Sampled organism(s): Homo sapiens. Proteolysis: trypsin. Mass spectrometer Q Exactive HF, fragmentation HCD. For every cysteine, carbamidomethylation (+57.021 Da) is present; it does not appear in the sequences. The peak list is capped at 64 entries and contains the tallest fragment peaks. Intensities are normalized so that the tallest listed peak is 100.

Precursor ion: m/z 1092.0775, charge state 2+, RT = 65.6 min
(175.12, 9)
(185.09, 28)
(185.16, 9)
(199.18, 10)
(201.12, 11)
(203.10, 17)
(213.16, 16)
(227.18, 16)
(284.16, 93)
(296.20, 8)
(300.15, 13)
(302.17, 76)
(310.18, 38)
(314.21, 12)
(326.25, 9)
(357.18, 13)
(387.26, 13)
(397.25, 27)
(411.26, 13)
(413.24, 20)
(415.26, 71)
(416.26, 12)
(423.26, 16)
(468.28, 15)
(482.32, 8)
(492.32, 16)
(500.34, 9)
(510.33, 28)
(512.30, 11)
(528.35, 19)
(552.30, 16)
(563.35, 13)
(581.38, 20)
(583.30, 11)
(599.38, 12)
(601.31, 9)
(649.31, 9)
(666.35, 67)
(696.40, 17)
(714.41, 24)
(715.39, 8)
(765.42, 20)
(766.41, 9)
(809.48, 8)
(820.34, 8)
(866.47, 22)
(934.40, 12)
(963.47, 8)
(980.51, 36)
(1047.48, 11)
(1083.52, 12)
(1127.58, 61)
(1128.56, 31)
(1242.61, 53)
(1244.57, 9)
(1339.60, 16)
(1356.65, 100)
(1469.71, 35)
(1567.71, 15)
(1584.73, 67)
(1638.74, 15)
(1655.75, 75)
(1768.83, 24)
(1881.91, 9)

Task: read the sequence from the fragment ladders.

The precursor at m/z 1092.0775 with charge 2+ has a neutral mass of 2182.140 Da.

y-ion series, C-terminus onward, starting at 19.018 (water plus a proton):
y2 310.18: +291.16 = a gap, perhaps K + Y
y3 423.26: +113.08 = L/I
y4 552.30: +129.04 = E
y5 666.35: +114.05 = N
y6 765.42: +99.07 = V
y7 866.47: +101.05 = T
y8 980.51: +114.04 = N
y9 1127.58: +147.07 = F
y10 1242.61: +115.03 = D
y11 1356.65: +114.04 = N
From the end of the y ladder to the whole peptide (MH+): 826.50 = a gap of unknown composition

The b series goes from the N-terminus, and its starting value is a proton (1.007):
b2 203.10: +202.09 = a gap, perhaps A + M, or T + T
b3 302.17: +99.07 = V
b4 415.26: +113.09 = L/I
b5 528.35: +113.09 = L/I
b6 599.38: +71.03 = A
b7 714.41: +115.03 = D

Between the cleavages of b 714.41 and y 1356.65, by the precursor mass: 113.10 = L/I

What the steps support is (202.09 Da)VLLADLNDFNTVNEL(291.16 Da); they leave the rest open. L is written for L/I.

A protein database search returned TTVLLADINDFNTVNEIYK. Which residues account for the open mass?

202.09 = TT (calculated 202.095)
291.16 = YK (calculated 291.158)
Peptide mass: 2182.116 Da (calculated).

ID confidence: 99%
Annotated peaks: y11 at 1356.65, b3-H2O at 284.16, b3 at 302.17, b4 at 415.26, y5 at 666.35, y13 at 1584.73, y9 at 1127.58, y10 at 1242.61, y2 at 310.18, y8 at 980.51, y12 at 1469.71, b2-H2O at 185.09, b5-H2O at 510.33, b4-H2O at 397.25, b7 at 714.41, y7 at 866.47, y6 at 765.42, internal LLAD at 413.24, b5 at 528.35, b2 at 203.10, b7-H2O at 696.40, y11-NH3 at 1339.60, internal VL at 213.16, y4 at 552.30, internal LL at 227.18, y3 at 423.26, y13-NH3 at 1567.71, y14-NH3 at 1638.74, a4 at 387.26, internal LAD at 300.15, internal NEI at 357.18, b6 at 599.38, internal TVL at 314.21, internal TV at 201.12, internal LL-CO at 199.18, a5 at 500.34, y5-NH3 at 649.31, internal VLL at 326.25, y8-NH3 at 963.47, b8-H2O at 809.48, internal TVL-H2O at 296.20